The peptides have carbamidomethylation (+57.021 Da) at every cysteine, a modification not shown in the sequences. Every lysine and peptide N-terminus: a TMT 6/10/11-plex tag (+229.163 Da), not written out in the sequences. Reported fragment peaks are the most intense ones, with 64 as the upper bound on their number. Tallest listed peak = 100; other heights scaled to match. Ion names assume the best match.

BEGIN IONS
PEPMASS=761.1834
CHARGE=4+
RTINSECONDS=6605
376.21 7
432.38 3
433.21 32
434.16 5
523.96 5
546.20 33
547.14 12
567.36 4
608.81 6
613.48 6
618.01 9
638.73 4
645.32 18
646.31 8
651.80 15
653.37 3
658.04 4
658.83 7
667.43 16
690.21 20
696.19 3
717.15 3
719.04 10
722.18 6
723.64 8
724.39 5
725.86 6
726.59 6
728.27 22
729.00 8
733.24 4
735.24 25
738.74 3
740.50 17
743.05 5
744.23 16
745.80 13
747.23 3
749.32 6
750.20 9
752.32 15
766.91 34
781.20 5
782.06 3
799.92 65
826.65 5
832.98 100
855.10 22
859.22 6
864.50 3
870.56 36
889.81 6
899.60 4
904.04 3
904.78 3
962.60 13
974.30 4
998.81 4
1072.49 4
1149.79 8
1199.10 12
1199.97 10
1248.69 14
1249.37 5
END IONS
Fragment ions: 376.21 is y1, 433.21 is y2, 546.20 is y3, 645.32 is y4, 744.23 is y5, 974.30 is y7, 855.10 is y11 2+, 567.36 is b8 2+, 618.01 is b9 2+, 667.43 is b10 2+, 651.80 is b13 3+, 690.21 is b14 3+, 728.27 is b15 3+, 1149.79 is b16 2+, 766.91 is b16 3+, 1199.10 is b17 2+, 799.92 is b17 3+, 1248.69 is b18 2+, 832.98 is b18 3+, 870.56 is b19 3+, 434.16 is y2 isotope, 547.14 is y3 isotope, 646.31 is y4 isotope
Hits:
1. DRVTVVFSTVFKDDDDVVIGK (prob. 99%)
Mods: only the fixed ones; Molecular formula: C129[13C]12H228N29[15N]3O41; Calculated monoisotopic mass: 3040.7053 Da; Backbone bonds with an ion: 11 of 20; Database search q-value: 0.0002; Protein match: Actin-related protein 2/3 complex subunit 2 (Arpc2, Q9CVB6); Location: 159-179; Protein's organism: Mus musculus; Order taken from the database: D1-S8, F11-D13

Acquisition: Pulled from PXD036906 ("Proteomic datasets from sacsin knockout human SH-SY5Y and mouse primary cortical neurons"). Material from Mus musculus was analysed. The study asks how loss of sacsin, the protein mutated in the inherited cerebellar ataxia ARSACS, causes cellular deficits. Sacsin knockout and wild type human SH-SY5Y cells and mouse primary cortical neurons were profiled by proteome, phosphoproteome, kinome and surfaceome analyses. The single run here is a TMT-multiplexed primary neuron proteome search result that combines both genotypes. Protease for the digest: trypsin. Which fragmentation method? CID. MS2 resolution: low (0.5 m/z tolerance).